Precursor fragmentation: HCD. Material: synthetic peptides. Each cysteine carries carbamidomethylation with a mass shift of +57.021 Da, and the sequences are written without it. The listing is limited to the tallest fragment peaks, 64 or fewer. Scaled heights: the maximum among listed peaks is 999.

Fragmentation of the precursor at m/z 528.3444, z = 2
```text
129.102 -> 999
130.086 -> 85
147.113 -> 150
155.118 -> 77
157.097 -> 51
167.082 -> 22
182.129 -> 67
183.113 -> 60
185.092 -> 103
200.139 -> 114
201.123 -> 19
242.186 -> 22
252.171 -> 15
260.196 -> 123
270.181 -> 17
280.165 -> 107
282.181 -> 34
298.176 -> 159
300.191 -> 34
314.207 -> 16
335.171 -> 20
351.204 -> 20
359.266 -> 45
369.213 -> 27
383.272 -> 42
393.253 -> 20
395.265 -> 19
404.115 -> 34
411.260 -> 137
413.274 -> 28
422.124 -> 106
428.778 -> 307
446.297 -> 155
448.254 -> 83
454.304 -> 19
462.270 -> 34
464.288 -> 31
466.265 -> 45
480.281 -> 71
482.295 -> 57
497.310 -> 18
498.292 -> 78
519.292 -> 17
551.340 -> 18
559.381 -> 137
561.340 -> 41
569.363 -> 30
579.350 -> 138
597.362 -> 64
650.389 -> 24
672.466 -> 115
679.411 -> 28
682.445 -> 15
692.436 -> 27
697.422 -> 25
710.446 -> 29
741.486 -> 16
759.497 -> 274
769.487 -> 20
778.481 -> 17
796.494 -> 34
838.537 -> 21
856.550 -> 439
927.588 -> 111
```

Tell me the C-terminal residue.
It is lysine (K).

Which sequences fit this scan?
KAPSILSVLK (99%)

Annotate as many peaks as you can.
129.102: y1-H2O | 130.086: y1-NH3 | 147.113: y1 | 157.097: internal PS-CO | 167.082: internal PS-H2O | 182.129: b2-H2O | 183.113: b2-NH3 | 185.092: internal PS | 200.139: b2 | 201.123: internal SI | 242.186: y2-H2O | 260.196: y2 | 280.165: b3-NH3 | 282.181: internal LSV-H2O | 298.176: internal PSI | 300.191: internal LSV | 314.207: internal SIL | 359.266: y3 | 369.213: internal APSI | 411.260: internal PSIL | 413.274: internal ILSV | 428.778: y8²⁺ | 446.297: y4 | 480.281: b5-NH3 | 497.310: b5 | 498.292: internal PSILS | 559.381: y5 | 597.362: internal PSILSV | 672.466: y6 | 679.411: b7-H2O | 697.422: b7 | 741.486: y7-H2O | 759.497: y7 | 778.481: b8-H2O | 796.494: b8 | 838.537: y8-H2O | 856.550: y8 | 927.588: y9

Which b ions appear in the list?
b2, b5, b7 and b8.

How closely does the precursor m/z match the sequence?
Calculation gives m/z 528.3448, hence an error of -0.7 ppm.

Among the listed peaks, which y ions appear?
y1, y2, y3, y4, y5, y6, y7, y8 and y9.

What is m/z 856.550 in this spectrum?
At m/z 856.550: y8, corresponding to the last 8 residues (PSILSVLK), charge 1+.